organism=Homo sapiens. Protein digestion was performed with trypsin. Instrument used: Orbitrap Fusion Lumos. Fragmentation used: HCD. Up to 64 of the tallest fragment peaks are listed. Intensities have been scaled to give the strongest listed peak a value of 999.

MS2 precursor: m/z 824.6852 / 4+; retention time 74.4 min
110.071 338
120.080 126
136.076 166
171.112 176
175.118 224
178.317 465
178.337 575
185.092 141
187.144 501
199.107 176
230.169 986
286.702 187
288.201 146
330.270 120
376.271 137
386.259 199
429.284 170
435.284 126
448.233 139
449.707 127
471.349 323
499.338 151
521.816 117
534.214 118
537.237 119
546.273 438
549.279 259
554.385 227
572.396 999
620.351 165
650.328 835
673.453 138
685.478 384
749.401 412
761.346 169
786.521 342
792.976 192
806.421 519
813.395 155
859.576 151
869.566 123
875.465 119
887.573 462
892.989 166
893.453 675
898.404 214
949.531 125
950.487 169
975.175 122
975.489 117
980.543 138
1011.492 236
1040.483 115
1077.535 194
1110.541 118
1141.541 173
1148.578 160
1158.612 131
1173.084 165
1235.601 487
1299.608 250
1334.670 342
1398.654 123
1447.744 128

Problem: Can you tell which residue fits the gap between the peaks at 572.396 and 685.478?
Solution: Observed 113.082, residue mass 113.084, matched to leucine or isoleucine (L/I).

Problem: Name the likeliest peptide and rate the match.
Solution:
- TLK[TMT6plex]LTTPTYGDLNHLVSATM[Oxidation]SGVTTC[Carbamidomethyl]LR - 99%

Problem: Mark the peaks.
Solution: 110.071: imm H, 136.076: imm Y, 171.112: int TP-CO, 175.118: y1, 187.144: a2, 199.107: int TP, 230.169: cleaved tag, 286.702: b3++, 288.201: y2, 435.284: b6-H2O++, 448.233: y3, 471.349: int LK[TMT6plex], 549.279: y4, 554.385: b3-H2O, 572.396: b3, 650.328: y5, 685.478: b4, 749.401: y6, 786.521: b5, 806.421: y7, 859.576: a6, 869.566: b6-H2O, 887.573: b6, 892.989: b14++, 893.453: y8, 949.531: b15++, 1040.483: y9, 1077.535: y10-CH4SO, 1141.541: y10, 1148.578: y11-CH4SO, 1235.601: y12-CH4SO, 1299.608: y12, 1334.670: y13-CH4SO, 1398.654: y13

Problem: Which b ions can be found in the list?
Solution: b3, b4, b5, b6, b14 and b15.

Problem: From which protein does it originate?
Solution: Tubulin beta-4A chain (TUBB4A, P04350), residues 214 to 241 (other genes whose proteins hold it: 4).

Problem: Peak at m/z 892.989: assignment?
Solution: m/z 892.989 is identified as b14++, representing the first 14 residues (TLKLTTPTYGDLNH), charge 2+.

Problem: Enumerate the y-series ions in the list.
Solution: y1, y2, y3, y4, y5, y6, y7, y8, y9, y10, y12 and y13.